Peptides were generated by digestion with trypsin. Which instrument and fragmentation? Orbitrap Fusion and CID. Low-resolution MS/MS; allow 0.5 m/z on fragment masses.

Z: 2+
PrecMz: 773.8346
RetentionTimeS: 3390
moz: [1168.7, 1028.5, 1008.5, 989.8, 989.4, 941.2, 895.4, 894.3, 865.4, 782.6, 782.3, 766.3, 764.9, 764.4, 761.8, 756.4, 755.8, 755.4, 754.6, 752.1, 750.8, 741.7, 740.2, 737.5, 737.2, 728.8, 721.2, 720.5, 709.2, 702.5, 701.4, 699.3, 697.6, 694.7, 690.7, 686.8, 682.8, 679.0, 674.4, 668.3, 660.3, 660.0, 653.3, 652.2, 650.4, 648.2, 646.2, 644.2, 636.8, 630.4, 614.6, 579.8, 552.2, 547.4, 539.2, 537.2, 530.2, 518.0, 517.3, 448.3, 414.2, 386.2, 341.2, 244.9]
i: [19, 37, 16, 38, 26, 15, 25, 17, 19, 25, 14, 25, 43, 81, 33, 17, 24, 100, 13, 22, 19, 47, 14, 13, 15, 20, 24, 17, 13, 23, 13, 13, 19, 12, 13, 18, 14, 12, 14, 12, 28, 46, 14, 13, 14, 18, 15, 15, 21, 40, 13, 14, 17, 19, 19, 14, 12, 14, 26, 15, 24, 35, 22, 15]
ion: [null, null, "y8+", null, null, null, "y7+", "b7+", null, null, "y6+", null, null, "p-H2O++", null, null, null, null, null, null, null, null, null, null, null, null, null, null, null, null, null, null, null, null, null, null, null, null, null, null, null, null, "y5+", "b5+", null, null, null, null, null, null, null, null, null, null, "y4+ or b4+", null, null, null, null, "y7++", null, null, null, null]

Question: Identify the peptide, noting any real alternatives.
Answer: AM[+15.9949]C[+57.0215]C[+57.0215]LIENYQTK
Match confidence: 99%

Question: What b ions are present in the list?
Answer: b5 and b7.

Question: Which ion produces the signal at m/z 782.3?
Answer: What appears at m/z 782.3 is y6+, namely the last 6 residues (ENYQTK), charge 1+.